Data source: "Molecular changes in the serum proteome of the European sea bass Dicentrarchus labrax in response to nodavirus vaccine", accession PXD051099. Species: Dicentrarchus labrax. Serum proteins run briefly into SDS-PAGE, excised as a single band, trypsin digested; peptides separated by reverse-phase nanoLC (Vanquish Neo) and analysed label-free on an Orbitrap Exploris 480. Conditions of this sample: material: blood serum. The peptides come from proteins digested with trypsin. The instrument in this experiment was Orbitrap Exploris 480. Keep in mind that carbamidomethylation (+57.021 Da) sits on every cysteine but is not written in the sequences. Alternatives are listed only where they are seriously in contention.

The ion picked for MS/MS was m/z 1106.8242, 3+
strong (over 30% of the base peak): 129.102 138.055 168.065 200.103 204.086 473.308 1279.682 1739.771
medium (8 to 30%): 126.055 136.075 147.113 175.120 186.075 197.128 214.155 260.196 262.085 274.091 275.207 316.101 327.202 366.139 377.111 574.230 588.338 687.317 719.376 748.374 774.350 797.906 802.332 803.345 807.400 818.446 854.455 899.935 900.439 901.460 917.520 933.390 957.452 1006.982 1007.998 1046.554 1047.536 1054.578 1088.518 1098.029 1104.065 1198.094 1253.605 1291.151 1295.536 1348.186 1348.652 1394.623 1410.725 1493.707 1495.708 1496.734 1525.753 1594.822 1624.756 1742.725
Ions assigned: 147.113 (y1+ +K), 260.196 (y2+ +I), 748.374 (y13++), 1594.822 (y14+ +V), 797.906 (y14++), 854.455 (y15++ +I), 1046.554 (y19++), 1104.065 (y20++ +N[+0.9840]), 1198.094 (y22++ +GM), 262.085 (b2+ +TC), 377.111 (b3+ +D), 129.102 (y1-H2O+), 1253.605 (y23-NH3++), 136.075 (immonium Y)
Ranked matches:
#1 TCDSCGDQGMN[+0.9840]GDLVIVYDVNRDTSLGDIK [90%]
Modified residues: deamidation on N11 | Explained intensity: 21% | Species: Dicentrarchus labrax | Neutral mass: 3317.451 Da | Order not fixed by the main ion series: T1-C2, S4-Q8, G9-M10, G12-V15, Y18-D28